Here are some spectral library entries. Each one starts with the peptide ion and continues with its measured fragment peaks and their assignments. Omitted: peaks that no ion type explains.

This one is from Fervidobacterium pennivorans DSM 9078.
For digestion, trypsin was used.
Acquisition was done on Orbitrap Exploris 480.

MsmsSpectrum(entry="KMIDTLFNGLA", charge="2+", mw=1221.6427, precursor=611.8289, peakList=[(120.081,100,"immonium F"),(143.118,28,"internal-GL-CO"),(144.077,6,"internal-NG-CO"),(171.113,20,"internal-GL"),(172.072,15,"internal-NG"),(185.129,7,"y2-H2O"),(203.139,23,"y2"),(262.119,17,"internal-FN"),(285.156,14,"internal-NGL"),(312.155,9,"internal-IDT-H2O"),(319.141,12,"internal-FNG"),(330.165,8,"internal-IDT"),(355.217,6,"b3-H2O"),(373.227,15,"b3"),(488.254,14,"b4"),(510.762,23,"b9++"),(571.292,7,"b5-H2O"),(589.304,15,"b5"),(674.392,8,"a6"),(684.376,13,"b6-H2O"),(702.385,59,"b6"),(831.449,8,"b7-H2O"),(849.453,39,"b7"),(946.489,11,"y9-NH3"),(963.505,6,"b8"),(992.523,6,"a9"),(1002.505,16,"b9-H2O"),(1003.497,27,"b9-NH3"),(1020.518,64,"b9")])
Reliability: 99%

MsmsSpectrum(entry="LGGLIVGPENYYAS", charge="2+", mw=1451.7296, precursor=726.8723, peakList=[(136.075,100,"immonium Y"),(143.118,3,"a2"),(155.081,3,"internal-GP"),(159.076,4,"y2-H2O"),(171.113,3,"b2"),(177.087,14,"y2"),(199.180,3,"internal-LI-CO"),(207.113,6,"internal-YA-CO"),(227.103,3,"internal-PE"),(227.176,5,"internal-LI"),(228.134,19,"b3"),(235.108,6,"internal-YA"),(284.125,3,"internal-GPE"),(313.223,19,"a4"),(341.145,4,"internal-PEN"),(341.218,22,"b4"),(398.167,6,"internal-GPEN"),(426.306,7,"a5"),(454.301,7,"b5"),(504.209,3,"internal-PENY"),(525.375,4,"a6"),(553.371,4,"b6"),(836.490,3,"b9"),(933.501,3,"b10-NH3"),(1096.566,4,"b11-NH3")])
Reliability: 99%